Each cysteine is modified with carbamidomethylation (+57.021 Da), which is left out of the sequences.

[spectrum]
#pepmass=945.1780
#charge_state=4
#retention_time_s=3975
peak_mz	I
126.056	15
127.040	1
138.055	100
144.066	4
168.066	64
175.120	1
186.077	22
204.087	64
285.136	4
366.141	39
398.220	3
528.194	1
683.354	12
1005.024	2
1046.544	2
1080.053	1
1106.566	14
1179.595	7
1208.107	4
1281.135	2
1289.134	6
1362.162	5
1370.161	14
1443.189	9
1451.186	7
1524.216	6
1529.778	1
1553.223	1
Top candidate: FHLLGDPHTKN[Glycan:HexNAc4Hex5Fuc1]CTLSIR
Confidence: probable
Molecular formula: C156H253N31O74S; Theoretical neutral mass: 3776.6708 Da; Intensity explained: 90%; Bond coverage: 4 of 16; Observed mass: 3776.683 Da; Stretches of unproven order: F1-H2, L4-D6, P7-I16
Explained peaks:
oxonium HexNAc fragment	138.055
oxonium HexNAc	204.087
oxonium HexNAc-2H2O	168.066
oxonium HexHexNAc	366.141
oxonium HexNAc-H2O	186.077
Y4++	1370.161
Y1++	1106.566
b6+	683.354
Y1+Fuc++	1179.595
Y5++	1451.186
Y3++	1289.134
oxonium HexNAc fragment	144.066
Y2++	1208.107
b2+	285.136
b3+	398.220
Y2+Fuc++	1281.135
Y0++	1005.024
oxonium Hex2HexNAc	528.194
y1+	175.120

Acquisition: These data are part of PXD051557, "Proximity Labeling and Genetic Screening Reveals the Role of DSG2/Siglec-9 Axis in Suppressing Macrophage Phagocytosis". The analysed material came from Homo sapiens. Sample details: strain: A375 melanoma cell line; material: cells; extract: streptavidin enrichment of biotinylated proteins. Digest: trypsin. Peptides were fragmented with HCD and the spectra were recorded on Q Exactive.